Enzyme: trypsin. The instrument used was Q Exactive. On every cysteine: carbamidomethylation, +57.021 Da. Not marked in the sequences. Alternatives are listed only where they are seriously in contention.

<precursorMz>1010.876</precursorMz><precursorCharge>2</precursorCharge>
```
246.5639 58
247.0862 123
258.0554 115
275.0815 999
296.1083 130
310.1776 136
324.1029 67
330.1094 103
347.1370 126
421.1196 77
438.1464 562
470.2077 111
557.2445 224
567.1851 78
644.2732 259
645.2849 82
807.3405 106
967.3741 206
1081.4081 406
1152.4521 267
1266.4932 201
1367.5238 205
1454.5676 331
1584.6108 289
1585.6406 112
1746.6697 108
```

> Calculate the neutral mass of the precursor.
Neutral mass: 2019.737 Da; formula: (m/z − 1.00728) × 2.

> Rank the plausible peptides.
NCYESTNANCYSSCYK
Conf.: confident

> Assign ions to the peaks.
- 247.0862: a2
- 258.0554: b2-NH3
- 275.0815: b2
- 296.1083: CY-CO internal
- 310.1776: y2
- 324.1029: CY internal
- 421.1196: b3-NH3
- 438.1464: b3
- 470.2077: y3
- 557.2445: y4
- 567.1851: b4
- 644.2732: y5
- 807.3405: y6
- 967.3741: y7
- 1081.4081: y8
- 1152.4521: y9
- 1266.4932: y10
- 1367.5238: y11
- 1454.5676: y12
- 1746.6697: y14

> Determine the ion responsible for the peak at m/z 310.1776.
The ion y2 accounts for m/z 310.1776: the last 2 residues (YK), charge 1+.

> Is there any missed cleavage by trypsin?
Zero.